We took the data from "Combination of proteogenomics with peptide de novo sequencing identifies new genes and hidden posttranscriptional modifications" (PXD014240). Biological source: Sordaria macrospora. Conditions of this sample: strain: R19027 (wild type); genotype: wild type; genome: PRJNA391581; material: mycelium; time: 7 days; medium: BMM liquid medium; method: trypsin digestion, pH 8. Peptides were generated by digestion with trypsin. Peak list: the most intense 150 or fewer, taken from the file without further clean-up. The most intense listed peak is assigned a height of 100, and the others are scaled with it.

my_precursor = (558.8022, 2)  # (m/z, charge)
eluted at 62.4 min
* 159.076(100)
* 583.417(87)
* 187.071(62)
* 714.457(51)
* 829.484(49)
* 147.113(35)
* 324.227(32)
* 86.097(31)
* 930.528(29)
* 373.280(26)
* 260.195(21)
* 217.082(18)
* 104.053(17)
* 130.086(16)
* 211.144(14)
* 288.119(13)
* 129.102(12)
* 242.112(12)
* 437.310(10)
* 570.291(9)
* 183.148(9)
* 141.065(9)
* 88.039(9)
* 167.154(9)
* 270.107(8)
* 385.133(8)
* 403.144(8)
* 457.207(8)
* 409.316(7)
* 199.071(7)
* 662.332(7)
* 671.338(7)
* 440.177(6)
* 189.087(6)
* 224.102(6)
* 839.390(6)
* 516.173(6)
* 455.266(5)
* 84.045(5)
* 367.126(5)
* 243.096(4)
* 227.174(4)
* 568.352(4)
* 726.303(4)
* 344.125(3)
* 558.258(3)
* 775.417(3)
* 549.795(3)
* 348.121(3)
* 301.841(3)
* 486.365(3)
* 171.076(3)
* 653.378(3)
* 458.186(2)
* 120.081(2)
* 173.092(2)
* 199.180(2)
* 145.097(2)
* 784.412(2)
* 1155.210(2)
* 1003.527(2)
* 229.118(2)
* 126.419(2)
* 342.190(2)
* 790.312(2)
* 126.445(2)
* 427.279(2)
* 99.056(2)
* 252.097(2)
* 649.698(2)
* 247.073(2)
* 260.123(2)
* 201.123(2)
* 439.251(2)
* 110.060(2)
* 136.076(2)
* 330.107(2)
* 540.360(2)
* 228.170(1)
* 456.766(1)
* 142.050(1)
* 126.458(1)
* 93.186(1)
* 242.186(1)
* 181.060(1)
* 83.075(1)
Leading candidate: DATDMPILIK (confidence 0.99)
Mass error: +0.2 ppm
Share of listed intensity explained: 83%
Bonds covered: 8 of 9
Protein: Aconitate hydratase, mitochondrial (SMACR_03518, A0A8S9A201)
Position in protein: 545-554
Species: Sordaria macrospora
Peptide ends: one end was not made by the enzyme
Order taken from the database: D1-A2
Peaks accounted for: 159.076 a2 | 583.417 y5 | 187.071 b2 | 714.457 y6 | 829.484 y7 | 147.113 y1 | 324.227 internal PIL | 86.097 Imm-L/I | 930.528 y8 | 373.280 y3 | 260.195 y2 | 217.082 internal TD | 104.053 Imm-M | 130.086 y1-17 | 211.144 internal PI | 288.119 b3 | 129.102 y1-18 | 437.310 internal PILI | 183.148 internal PI-28 | 88.039 a1 | 270.107 b3-18 | 385.133 b4-18 | 403.144 b4 | 457.207 internal DMPI | 199.071 internal TD-18 | 189.087 internal TD-28 | 839.390 b8-18 | 516.173 b5-18 | 455.266 internal MPIL | 227.174 internal IL | 726.303 b7-18 | 344.125 internal DMP | 549.795 p-18^2 | 348.121 internal TDM | 486.365 y4 | 173.092 internal AT | 199.180 internal IL-28 | 145.097 internal AT-28 | 247.073 internal DM | 260.123 a3 | 456.766 y8-18^2 | 242.186 y2-18